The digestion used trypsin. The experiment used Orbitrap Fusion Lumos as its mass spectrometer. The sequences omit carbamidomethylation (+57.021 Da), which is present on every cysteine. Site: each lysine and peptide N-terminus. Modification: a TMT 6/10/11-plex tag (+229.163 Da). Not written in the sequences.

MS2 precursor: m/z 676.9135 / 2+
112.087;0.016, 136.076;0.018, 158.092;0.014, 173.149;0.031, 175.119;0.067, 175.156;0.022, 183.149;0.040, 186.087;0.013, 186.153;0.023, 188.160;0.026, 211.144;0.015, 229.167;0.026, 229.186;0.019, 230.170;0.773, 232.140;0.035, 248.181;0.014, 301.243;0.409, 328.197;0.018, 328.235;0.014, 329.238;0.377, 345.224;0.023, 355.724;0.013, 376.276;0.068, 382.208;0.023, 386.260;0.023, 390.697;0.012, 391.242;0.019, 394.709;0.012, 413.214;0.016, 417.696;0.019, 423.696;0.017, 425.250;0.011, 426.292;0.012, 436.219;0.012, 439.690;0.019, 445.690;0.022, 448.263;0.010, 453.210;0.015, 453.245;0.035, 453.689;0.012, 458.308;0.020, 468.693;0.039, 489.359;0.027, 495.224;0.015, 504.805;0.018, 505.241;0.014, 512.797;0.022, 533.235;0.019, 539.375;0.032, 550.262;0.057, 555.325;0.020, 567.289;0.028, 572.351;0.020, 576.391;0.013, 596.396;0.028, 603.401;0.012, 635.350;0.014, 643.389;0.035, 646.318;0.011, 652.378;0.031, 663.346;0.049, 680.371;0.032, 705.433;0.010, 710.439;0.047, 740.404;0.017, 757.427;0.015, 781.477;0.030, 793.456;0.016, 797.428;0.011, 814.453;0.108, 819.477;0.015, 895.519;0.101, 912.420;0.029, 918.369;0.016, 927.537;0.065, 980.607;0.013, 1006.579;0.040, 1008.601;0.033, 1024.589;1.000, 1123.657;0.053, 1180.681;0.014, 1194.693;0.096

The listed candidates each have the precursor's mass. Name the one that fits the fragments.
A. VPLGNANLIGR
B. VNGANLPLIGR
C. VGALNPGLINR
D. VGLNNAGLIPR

Choice A (VPLGNANLIGR). A count of matched b and y ions gives 19 for A, 9 for B, 7 for C and 5 for D.

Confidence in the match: 99%
Assignments:
175.119,y1
232.140,y2
345.224,y3
458.308,y4
572.351,y5
643.389,y6
757.427,y7
814.453,y8
927.537,y9
1024.589,y10
512.797,y10²⁺
329.238,b1
426.292,b2
539.375,b3
596.396,b4
710.439,b5
781.477,b6
895.519,b7
1008.601,b8
158.092,y1-NH3
328.197,y3-NH3
555.325,y5-NH3
740.404,y7-NH3
797.428,y8-NH3
301.243,a1
980.607,a8
183.149,int PL-CO
186.087,int NA
211.144,int PL
382.208,int PLGN
413.214,int NANL
453.245,int PLGNA
567.289,int PLGNAN
112.087,immonium R-NH3
230.170,intact tag